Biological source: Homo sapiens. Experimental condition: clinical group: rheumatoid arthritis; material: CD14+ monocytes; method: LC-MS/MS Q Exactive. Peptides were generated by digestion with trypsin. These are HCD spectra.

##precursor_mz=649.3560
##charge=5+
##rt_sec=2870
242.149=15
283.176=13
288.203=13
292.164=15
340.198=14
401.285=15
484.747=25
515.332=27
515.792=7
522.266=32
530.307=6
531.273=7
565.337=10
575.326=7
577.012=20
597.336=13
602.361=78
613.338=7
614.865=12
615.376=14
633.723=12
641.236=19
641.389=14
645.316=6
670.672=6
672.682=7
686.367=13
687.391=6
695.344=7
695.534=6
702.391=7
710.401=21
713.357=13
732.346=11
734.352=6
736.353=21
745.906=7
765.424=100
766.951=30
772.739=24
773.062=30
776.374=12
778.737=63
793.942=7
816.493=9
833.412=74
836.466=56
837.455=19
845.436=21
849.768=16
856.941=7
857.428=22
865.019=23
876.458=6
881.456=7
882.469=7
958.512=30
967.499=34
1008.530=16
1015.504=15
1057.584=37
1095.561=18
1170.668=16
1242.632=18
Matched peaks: y2 +LR (288.203); y3 +L (401.285); y4 +N (515.332); y5 +S (602.361); y6 +Y (765.424); y7 +A (836.466); y8 +M (967.499); y9 +Q (1095.561); y10 +F (1242.632); y14++ (856.941); b10++ (515.792); b11++ +V (565.337); b12++ +V (614.865); b6-H2O++ (292.164)
Top hit: ATDGKKKISTVVSSKEVNKFQMAYSNLLR [0.90]
Modifications: none | Formula: C142H240N40O44S | Protein match: Signal recognition particle 14 kDa protein (SRP14, P37108) | Protein's organism: Homo sapiens